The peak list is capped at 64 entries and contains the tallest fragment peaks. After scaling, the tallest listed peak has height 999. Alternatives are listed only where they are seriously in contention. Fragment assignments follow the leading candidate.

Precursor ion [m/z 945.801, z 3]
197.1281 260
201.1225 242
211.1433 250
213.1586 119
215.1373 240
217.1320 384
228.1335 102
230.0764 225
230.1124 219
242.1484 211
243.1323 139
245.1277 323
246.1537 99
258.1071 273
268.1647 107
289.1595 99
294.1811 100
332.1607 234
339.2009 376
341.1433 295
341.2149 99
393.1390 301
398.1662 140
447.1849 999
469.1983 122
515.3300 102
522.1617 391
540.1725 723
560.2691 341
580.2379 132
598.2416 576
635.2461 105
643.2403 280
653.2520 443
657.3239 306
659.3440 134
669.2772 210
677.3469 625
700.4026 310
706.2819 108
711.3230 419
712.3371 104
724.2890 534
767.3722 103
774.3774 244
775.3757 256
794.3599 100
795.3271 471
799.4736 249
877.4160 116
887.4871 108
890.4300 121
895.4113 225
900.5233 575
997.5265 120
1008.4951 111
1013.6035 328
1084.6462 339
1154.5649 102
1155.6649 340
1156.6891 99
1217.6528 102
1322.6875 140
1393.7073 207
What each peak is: 677.3469 = y6, 887.4871 = y8 +PL, 230.0764 = b2 +[+57.0215]-DG, 393.1390 = b3 +Y, 540.1725 = b4 +M[+15.9949], 653.2520 = b5 +L, 724.2890 = b6 +A, 795.3271 = b7 +A, 213.1586 = y2-H2O, 659.3440 = y6-H2O, 997.5265 = y9-H2O, 522.1617 = b4-H2O, 635.2461 = b5-H2O, 706.2819 = b6-H2O, 258.1071 = internal-EGA, 332.1607 = internal-M[+15.9949]LA, 339.2009 = internal-IQP, 341.1433 = internal-PGGE, 398.1662 = internal-PGGEG, 447.1849 = internal-PFSD, 469.1983 = internal-PGGEGA, 560.2691 = internal-PFSDL, 657.3239 = internal-PLPFSD
Suggested sequence: [+57.0215]-DGYM[+15.9949]LAAPGGEGAEITTIQPLPFSDLV
Conf.: possible, 40%
Measured neutral mass: 2834.381 Da

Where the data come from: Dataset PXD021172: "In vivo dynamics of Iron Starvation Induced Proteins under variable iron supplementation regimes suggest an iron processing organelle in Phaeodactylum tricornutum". The biological source of the sample is Phaeodactylum tricornutum. Sample details: material: cells. Proteins were proteolysed with trypsin. Spectra were acquired on Q Exactive Plus.